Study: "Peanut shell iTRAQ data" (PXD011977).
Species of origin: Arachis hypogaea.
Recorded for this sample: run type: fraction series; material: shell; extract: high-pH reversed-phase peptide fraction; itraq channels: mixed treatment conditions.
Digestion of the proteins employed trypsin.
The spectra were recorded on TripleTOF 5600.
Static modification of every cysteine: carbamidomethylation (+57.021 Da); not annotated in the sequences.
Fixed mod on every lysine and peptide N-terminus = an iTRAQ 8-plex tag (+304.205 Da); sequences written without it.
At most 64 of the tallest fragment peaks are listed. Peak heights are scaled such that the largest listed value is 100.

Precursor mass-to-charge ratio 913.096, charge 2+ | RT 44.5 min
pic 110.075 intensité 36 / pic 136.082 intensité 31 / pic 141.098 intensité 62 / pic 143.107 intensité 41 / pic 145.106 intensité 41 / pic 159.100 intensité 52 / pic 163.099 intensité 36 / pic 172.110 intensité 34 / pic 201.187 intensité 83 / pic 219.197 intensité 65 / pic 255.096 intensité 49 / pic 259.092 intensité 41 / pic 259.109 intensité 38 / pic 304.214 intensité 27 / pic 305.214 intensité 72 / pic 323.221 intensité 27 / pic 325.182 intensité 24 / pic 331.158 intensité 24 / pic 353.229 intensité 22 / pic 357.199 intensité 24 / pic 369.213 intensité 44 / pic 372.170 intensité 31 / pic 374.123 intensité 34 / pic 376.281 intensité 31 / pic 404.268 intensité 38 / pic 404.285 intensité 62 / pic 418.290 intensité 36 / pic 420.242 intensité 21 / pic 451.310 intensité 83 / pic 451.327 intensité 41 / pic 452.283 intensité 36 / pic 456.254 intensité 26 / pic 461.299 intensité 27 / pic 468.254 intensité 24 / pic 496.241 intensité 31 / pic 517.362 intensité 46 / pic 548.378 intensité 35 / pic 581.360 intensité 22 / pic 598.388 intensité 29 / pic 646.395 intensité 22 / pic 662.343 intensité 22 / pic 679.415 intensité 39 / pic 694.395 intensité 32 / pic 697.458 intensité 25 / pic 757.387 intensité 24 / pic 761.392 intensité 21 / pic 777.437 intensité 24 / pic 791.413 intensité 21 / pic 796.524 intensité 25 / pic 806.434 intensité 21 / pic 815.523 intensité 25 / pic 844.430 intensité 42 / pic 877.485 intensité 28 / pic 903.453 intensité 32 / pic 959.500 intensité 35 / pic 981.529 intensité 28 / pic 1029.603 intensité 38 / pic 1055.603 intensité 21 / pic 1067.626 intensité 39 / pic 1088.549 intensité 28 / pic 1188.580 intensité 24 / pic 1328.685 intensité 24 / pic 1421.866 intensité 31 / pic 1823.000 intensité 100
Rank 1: VILQGVDVVFK
Estimated confidence: confident, 99%
Elemental formula: C72[13C]14H145N19[15N]2O21; Explained intensity: 21%; Bonds covered: 8 of 10; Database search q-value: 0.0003; Source protein: Protein argonaute (Ahy_B04g070511, A0A444ZHF6); Protein positions: 264-274; Organism: Arachis hypogaea; Observed mass: 1824.177 Da; Residues whose order the peaks leave open: L3-Q4, V6-D7
Ions assigned: {"cleaved tag": 305.214, "a1": 376.281, "b1": 404.285, "y1": 451.310, "b2": 517.362, "y2-NH3": 581.360, "y2": 598.388, "y3": 697.458, "y4": 796.524, "b5": 815.523, "y7": 1067.626, "y10": 1421.866}